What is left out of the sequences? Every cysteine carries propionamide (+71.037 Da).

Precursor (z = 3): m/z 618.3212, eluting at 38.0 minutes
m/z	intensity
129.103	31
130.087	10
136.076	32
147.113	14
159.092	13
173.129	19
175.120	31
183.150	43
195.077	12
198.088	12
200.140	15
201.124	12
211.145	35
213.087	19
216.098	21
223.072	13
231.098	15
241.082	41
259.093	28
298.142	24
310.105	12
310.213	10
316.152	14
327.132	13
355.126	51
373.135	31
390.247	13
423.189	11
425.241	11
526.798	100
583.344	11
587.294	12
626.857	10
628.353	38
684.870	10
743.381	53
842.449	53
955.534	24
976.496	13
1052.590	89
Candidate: [Formyl]-ETNLDSLPLVDTHSKR 0.85; or something unlisted 0.15
Calculated monoisotopic mass: 1851.9327 Da
Error: +4.9 ppm
Intensity explained: 78%
From protein: Vimentin (VIM, P08670)
Observed mass: 1851.942 Da
Identified fragments:
| m/z | ion |
|---|---|
| 173.129 | internal-SL-CO |
| 175.120 | y1 |
| 183.150 | internal-LP-CO |
| 198.088 | internal-TN-H2O |
| 201.124 | internal-SL |
| 211.145 | internal-LP |
| 216.098 | internal-TN |
| 231.098 | a2 |
| 241.082 | b2-H2O |
| 259.093 | b2 |
| 298.142 | internal-LDS-H2O |
| 310.213 | internal-PLV |
| 316.152 | internal-LDS |
| 355.126 | b3-H2O |
| 373.135 | b3 |
| 390.247 | y3 |
| 425.241 | internal-PLVD |
| 526.798 | y9++ |
| 583.344 | y10++ |
| 626.857 | y11++ |
| 628.353 | y5 |
| 743.381 | y6 |
| 842.449 | y7 |
| 955.534 | y8 |
| 1052.590 | y9 |

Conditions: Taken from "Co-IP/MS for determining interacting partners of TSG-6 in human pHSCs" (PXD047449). Organism(s): Homo sapiens. Recorded for this sample: material: primary hepatic stellate cells; treatment: vehicle (PBS); time: 1 h; extract: anti-His tag co-immunoprecipitation. Peptides were produced with trypsin as the protease. The fragmentation method was HCD, and the measurements were made on Orbitrap Fusion.